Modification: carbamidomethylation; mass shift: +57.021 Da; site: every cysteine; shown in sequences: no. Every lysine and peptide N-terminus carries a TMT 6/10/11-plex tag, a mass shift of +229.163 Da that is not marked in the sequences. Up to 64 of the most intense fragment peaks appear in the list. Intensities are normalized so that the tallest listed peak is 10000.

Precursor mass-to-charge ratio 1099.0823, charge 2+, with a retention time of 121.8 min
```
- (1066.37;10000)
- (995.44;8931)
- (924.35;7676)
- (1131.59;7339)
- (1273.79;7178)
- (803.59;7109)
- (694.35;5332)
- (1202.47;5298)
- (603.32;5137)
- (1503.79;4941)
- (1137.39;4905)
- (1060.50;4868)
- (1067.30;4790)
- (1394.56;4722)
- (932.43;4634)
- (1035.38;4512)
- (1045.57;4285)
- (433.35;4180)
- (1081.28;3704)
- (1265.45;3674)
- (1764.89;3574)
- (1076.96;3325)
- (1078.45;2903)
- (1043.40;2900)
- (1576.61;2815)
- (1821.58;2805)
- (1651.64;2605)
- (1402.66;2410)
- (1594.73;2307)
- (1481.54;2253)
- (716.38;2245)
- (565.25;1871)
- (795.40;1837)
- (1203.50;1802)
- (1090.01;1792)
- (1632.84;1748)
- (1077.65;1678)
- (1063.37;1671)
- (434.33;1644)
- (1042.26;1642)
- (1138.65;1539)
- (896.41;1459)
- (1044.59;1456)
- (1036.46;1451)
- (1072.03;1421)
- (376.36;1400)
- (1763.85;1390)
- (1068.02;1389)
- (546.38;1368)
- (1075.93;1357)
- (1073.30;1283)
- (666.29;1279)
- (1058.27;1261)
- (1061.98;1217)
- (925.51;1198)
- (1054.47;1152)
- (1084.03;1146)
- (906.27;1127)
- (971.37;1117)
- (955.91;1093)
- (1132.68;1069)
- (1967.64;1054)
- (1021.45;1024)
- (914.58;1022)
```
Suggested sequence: GFMETEAAAQESLGLGK
Reliability: 0.99
Other candidates: none found
PTMs: only the fixed ones
Precursor mass error: -0.1 ppm
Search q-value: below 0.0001
Source protein: Liprin-alpha-2 (Ppfia2, Q8BSS9)
Position in protein: 851-867
Species: Mus musculus
Residues whose order the peaks leave open: none
Fragment matches:
376.36 y1 +K
433.35 y2 +G
546.38 y3 +L
603.32 y4 +G
716.38 y5 +L
803.59 y6 +S
932.43 y7 +E
1060.50 y8 +Q
1131.59 y9 +A
1202.47 y10 +A
1273.79 y11 +A
1402.66 y12 +E
1503.79 y13 +T
1632.84 y14 +E
1763.85 y15 +M
955.91 y16^2 +F
565.25 b3 +GFM
694.35 b4 +E
795.40 b5 +T
924.35 b6 +E
995.44 b7 +A
1066.37 b8 +A
1137.39 b9 +A
1265.45 b10 +Q
1394.56 b11 +E
1481.54 b12 +S
1594.73 b13 +L
1651.64 b14 +G
1764.89 b15 +L
1821.58 b16 +G
914.58 y7-H2O
906.27 b6-H2O
1576.61 b13-H2O
666.29 a4
896.41 a6
1090.01 parent-H2O^2
925.51 b6 iso1
1067.30 b8 iso1
1132.68 y9 iso1
1203.50 y10 iso1

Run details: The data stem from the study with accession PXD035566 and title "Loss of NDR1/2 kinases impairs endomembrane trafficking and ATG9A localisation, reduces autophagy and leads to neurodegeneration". The specimen is from Mus musculus. The sample: strain: C57BL/6J background; material: hippocampus; time: postnatal day 20; extract: total proteome (phospho-enrichment flow-through), high-pH reversed-phase fraction; tmt mix: 5 control and 5 Ndr1/2 double knockout hippocampi; fraction: high-pH fraction 4. Peptides were produced with trypsin as the protease. Measured on Orbitrap Eclipse (CID). MS2 resolution: low (0.5 m/z tolerance).